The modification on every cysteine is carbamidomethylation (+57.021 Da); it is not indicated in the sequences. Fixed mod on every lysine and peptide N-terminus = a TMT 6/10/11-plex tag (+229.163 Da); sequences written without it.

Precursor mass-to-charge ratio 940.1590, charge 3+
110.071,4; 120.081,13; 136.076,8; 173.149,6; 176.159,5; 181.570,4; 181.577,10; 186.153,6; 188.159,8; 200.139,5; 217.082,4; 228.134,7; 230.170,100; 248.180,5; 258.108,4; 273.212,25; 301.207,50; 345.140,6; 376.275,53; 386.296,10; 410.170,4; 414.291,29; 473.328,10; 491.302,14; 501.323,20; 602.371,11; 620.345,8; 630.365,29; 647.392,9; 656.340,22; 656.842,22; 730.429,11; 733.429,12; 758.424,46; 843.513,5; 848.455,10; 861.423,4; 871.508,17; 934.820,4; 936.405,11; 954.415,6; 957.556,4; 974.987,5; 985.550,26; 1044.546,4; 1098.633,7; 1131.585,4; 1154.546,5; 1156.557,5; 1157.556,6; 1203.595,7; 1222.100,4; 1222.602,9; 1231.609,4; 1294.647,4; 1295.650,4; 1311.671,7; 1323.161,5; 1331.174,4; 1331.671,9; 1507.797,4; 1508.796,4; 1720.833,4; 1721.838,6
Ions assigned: whole tag at 230.170 | y1 at 376.275 | b1 at 301.207 | b5 at 758.424 | b4 at 630.365 | b2 at 414.291 | b7 at 985.550 | a1 at 273.212 | y9++ M+1 at 656.842 | y9++ at 656.340 | b3 at 501.323 | b6 at 871.508 | y2 at 491.302 | immonium F at 120.081 | y4 at 733.429 | a4 at 602.371 | a5 at 730.429 | a2 at 386.296 | a3 at 473.328 | y5 at 848.455 | b19++ M+1 at 1222.602 | y3 at 620.345 | immonium Y at 136.076 | int. IN at 228.134 | y9 at 1311.671 | b8 at 1098.633 | int. SEQ at 345.140 | y12 M+1 at 1721.838 | int. IN-CO at 200.139 | a6 at 843.513 | int. FFD at 410.170 | b11 M+1 at 1508.796 | y9-NH3 M+1 at 1295.650 | b11 at 1507.797 | y7-NH3 at 1044.546 | int. EQ at 258.108 | int. SE at 217.082 | a7 at 957.556 | y8-NH3 at 1131.585 | b19++ at 1222.100 | y12 at 1720.833 | y9-NH3 at 1294.647
First choice: ALSEQINIFFDYSGRDLEDK
Confidence: 99%
Mods: only the fixed ones; Formula: C121[13C]8H198N28[15N]2O40; Calculated monoisotopic mass: 2817.4591 Da; Share of listed intensity explained: 83%; Bonds covered: 14 of 19; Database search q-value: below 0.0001

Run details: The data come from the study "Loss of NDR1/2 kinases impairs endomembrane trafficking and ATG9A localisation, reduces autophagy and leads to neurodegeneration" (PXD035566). The sample analysed here came from Mus musculus. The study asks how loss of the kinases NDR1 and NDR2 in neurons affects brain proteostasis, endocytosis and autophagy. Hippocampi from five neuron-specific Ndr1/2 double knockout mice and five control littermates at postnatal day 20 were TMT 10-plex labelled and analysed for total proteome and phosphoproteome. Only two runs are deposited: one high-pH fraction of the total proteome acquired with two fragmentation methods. Conditions of this sample: strain: C57BL/6J background; material: hippocampus; time: postnatal day 20; extract: total proteome (phospho-enrichment flow-through), high-pH reversed-phase fraction; tmt mix: 5 control and 5 Ndr1/2 double knockout hippocampi; fraction: high-pH fraction 4. The digest was prepared with trypsin. MS2 spectra: HCD, acquired on Orbitrap Eclipse.